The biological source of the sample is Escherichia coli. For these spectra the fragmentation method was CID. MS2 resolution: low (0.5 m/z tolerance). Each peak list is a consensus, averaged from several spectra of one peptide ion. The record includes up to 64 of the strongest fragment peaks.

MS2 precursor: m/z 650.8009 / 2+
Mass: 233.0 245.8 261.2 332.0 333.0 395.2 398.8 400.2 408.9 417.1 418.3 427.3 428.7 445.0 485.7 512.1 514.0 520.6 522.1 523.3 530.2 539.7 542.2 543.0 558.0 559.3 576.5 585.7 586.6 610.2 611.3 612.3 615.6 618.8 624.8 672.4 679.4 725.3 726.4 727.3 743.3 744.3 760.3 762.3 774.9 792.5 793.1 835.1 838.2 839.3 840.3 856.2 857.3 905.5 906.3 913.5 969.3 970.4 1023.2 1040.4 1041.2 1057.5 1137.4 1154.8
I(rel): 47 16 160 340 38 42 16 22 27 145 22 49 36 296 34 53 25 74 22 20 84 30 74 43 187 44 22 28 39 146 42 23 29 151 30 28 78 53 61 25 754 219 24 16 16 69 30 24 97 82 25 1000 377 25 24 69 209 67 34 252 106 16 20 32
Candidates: {"MEAIINSM(+15.99)TM(+15.99)K": "99%"}
Mods: oxidation on M8 and oxidation on M10 | Formula: C52H93N13O19S3 | Matched intensity: 73% | Protein match: Signal recognition particle protein (ffh, P0AGD7) | Protein positions: 376-386
Fragment annotation:
* 856.2 = y7
* 743.3 = y6
* 857.3 = y7 M+1
* 332.0 = b3
* 445.0 = b4
* 1040.4 = y9
* 744.3 = y6 M+1
* 969.3 = y8
* 558.0 = b5
* 261.2 = b2
* 417.1 = a4
* 838.2 = y7-H2O
* 530.2 = a5
* 520.6 = y9^2+
* 542.2 = y4
* 970.4 = y8 M+1
* 725.3 = y6-H2O
* 233.0 = a2
* 395.2 = y3
* 428.7 = y7^2+
* 672.4 = b6
* 1137.4 = b10-NH3